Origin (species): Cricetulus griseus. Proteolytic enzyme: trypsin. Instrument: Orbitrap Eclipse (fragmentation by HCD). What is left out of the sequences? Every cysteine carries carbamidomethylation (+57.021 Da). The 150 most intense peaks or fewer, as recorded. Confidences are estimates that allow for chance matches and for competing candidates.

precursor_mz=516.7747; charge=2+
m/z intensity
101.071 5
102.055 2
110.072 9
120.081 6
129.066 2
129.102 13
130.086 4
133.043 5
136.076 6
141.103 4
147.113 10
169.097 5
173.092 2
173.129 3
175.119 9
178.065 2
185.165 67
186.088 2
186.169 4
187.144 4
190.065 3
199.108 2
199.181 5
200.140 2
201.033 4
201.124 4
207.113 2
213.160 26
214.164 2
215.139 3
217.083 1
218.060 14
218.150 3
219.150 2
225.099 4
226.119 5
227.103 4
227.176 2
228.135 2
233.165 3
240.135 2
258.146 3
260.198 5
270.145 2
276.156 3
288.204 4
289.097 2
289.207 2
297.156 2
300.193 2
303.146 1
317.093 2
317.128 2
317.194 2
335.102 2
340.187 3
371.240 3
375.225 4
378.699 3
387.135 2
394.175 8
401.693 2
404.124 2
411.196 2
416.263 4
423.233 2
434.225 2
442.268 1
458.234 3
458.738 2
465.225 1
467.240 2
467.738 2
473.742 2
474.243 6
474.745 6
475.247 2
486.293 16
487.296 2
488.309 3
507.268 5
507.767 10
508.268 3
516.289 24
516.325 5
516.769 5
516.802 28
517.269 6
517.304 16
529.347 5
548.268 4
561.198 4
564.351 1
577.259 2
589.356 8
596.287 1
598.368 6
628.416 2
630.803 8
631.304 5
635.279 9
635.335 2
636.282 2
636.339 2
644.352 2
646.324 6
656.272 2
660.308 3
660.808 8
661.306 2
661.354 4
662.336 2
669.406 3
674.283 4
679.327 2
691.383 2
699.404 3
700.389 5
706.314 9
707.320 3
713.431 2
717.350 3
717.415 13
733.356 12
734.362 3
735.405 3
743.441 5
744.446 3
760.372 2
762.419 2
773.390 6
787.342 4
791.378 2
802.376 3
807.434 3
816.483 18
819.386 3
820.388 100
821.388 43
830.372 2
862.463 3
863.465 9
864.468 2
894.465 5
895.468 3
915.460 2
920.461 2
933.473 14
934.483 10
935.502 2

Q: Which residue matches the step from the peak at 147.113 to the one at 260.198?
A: A difference of 113.085 is observed; it matches leucine or isoleucine (L/I), residue mass 113.084.

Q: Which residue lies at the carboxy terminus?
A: Residue: lysine (K).

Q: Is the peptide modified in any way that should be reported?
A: No reportable modification.

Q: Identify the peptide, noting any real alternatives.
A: VLSSCPEIK 0.99

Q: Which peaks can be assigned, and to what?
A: y1 = 147.113, y2 = 260.198, y4 = 486.293, y5 = 646.324, y6 = 733.356, y7 = 820.388, y8 = 933.473, y8²⁺ = 467.240, b2 = 213.160, b3 = 300.193, y1-H2O = 129.102, y1-NH3 = 130.086, y7-H2O = 802.376, y7-H2O²⁺ = 401.693, y8-H2O = 915.460, y8-H2O²⁺ = 458.234, a2 = 185.165, prec-H2O²⁺ = 507.767, int LS-CO = 173.129, int PE-CO = 199.108, int LS = 201.124, int PE = 227.103, int SSC-H2O = 317.093, int SSC = 335.102, int PEI = 340.187, int CPE = 387.135, imm(E) = 102.055, imm(C(cam)) = 133.043, a2 M+1 = 186.169, b2 M+1 = 214.164, y8-H2O²⁺ M+1 = 458.738, y8²⁺ M+1 = 467.738, y4 M+1 = 487.296, prec-H2O²⁺ M+1 = 508.268, y6 M+1 = 734.362, y7 M+1 = 821.388, y8 M+1 = 934.483
Probably co-isolated: GCVQTLVEK (2+), giving b2 = 218.060, y2 = 276.156, b3 = 317.128, y3 = 375.225, y4 = 488.309, y5 = 589.356, y6 = 717.415, y7 = 816.483